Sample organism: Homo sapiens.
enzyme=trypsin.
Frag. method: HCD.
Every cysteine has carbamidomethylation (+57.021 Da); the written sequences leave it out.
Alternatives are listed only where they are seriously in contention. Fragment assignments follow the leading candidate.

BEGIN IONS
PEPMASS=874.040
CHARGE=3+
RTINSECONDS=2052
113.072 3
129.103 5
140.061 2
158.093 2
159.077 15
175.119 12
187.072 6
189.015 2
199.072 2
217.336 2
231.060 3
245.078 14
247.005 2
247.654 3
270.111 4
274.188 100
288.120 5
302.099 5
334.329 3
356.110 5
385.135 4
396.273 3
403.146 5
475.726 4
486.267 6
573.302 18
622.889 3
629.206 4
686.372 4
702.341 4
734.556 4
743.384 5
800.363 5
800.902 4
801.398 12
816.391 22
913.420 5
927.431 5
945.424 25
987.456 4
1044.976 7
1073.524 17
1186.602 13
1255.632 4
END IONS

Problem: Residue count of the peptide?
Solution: A total of 23 residues.

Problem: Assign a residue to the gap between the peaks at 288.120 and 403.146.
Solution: It works out to 115.026, which fits aspartate (D) (residue mass 115.027).

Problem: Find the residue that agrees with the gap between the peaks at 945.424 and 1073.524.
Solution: The gap equals 128.100 and corresponds to lysine (K), which has a residue mass of 128.095.

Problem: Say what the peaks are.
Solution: 158.093 y1-NH3; 159.077 b2; 175.119 y1; 187.072 int. GE; 245.078 int. ED; 270.111 b3-H2O; 274.188 y2; 288.120 b3; 302.099 int. GED; 385.135 b4-H2O; 403.146 b4; 486.267 y4; 573.302 y5; 629.206 b6-H2O; 702.341 y6; 743.384 y13(2+); 800.902 y14(2+); 816.391 y7; 927.431 y8-H2O; 945.424 y8; 987.456 y17(2+); 1044.976 y18(2+); 1073.524 y9; 1186.602 y10

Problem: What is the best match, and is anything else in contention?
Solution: TGEDEDEEDN[Deamidated]DALLKENESPDVR
Confidence in the match: 99%